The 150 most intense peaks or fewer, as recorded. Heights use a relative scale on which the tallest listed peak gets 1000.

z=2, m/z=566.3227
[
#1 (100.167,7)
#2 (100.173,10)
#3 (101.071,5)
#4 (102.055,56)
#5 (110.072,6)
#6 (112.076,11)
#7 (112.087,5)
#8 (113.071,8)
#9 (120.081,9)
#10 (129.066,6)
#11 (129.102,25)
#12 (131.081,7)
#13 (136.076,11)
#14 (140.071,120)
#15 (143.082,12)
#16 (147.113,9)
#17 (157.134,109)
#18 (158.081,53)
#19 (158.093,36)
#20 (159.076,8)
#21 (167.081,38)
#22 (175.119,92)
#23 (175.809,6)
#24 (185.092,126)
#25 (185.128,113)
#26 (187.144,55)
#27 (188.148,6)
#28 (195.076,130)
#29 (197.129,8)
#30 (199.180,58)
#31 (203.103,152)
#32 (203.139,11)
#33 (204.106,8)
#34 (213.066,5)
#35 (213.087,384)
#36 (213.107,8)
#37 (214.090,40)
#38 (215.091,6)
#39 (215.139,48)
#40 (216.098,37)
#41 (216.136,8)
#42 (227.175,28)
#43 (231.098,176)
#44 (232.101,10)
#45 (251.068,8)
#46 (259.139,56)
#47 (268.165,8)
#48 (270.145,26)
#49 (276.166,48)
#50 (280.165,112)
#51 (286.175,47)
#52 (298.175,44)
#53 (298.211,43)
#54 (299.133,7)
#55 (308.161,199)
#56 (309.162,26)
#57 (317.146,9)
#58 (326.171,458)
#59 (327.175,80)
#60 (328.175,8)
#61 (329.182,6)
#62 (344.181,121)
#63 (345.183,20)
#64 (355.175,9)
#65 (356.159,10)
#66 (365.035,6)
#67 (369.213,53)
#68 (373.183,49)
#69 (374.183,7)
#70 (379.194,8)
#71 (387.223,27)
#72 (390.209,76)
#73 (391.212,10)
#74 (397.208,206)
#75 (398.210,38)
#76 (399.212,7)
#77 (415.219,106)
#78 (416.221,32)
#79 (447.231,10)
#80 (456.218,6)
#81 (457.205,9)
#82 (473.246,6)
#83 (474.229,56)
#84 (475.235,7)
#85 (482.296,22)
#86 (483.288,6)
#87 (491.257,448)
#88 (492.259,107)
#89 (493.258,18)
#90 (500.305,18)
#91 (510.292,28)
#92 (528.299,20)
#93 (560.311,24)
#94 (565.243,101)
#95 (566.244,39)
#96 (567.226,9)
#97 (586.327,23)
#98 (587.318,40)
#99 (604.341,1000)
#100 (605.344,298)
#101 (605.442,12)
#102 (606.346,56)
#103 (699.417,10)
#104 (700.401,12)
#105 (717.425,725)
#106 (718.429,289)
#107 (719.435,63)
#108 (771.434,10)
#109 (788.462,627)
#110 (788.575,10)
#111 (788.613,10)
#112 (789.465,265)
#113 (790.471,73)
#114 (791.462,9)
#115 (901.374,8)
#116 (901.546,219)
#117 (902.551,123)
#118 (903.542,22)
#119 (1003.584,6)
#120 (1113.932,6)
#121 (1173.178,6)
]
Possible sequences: {"ETLAIITNTR": "99%"}
Molecular formula: C48H86N14O17 | Calculated monoisotopic mass: 1130.6295 Da | Error: +1.2 ppm | Explained intensity: 84% | Bond coverage: 8 of 9 | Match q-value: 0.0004 | Organism: Chlorella vulgaris | Observed mass: 1130.631 Da | Residues the ladder does not order: E1-T2
Peak annotations: 102.06 a1, 112.09 imm. R-NH3, 157.13 int. LA-CO, 158.09 y1-NH3, 175.12 y1, 185.13 int. LA, 187.14 int. TL-CO, 188.15 int. TL-CO iso1, 197.13 int. TL-H2O, 199.18 int. II-CO, 203.10 a2, 204.11 a2 iso1, 213.09 b2-H2O, 214.09 b2-H2O iso1, 215.09 b2-H2O iso2, 215.14 int. TL, 216.10 int. TN, 227.18 int. II, 231.10 b2, 232.10 b2 iso1, 259.14 y2-NH3, 268.17 int. TLA-H2O, 276.17 y2, 286.18 int. TLA, 298.21 int. LAI, 299.13 int. TNT-H2O, 317.15 int. TNT, 326.17 b3-H2O, 327.18 b3-H2O iso1, 328.18 b3-H2O iso2, 329.18 int. ITN, 344.18 b3, 345.18 b3 iso1, 373.18 y3-NH3, 374.18 y3-NH3 iso1, 387.22 a4, 390.21 y3, 391.21 y3 iso1, 397.21 b4-H2O, 398.21 b4-H2O iso1, 399.21 b4-H2O iso2, 415.22 b4, 416.22 b4 iso1, 473.25 y4-H2O, 474.23 y4-NH3, 475.24 y4-NH3 iso1, 491.26 y4, 492.26 y4 iso1, 493.26 y4 iso2, 500.31 a5, 510.29 b5-H2O, 528.30 b5, 586.33 y5-H2O, 587.32 y5-NH3, 604.34 y5, 605.34 y5 iso1, 606.35 y5 iso2, 699.42 y6-H2O, 700.40 y6-NH3, 717.43 y6, 718.43 y6 iso1, 719.44 y6 iso2, 771.43 y7-NH3, 788.46 y7, 789.47 y7 iso1, 790.47 y7 iso2, 901.55 y8, 902.55 y8 iso1

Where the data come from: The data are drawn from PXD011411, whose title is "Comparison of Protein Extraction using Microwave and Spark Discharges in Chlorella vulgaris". The specimen is from Chlorella vulgaris. Sample details: material: whole cells; treatment: spark discharge; extract: pellet; time: directly processed. Digestion protease: trypsin. Data were collected with HCD fragmentation on Q Exactive.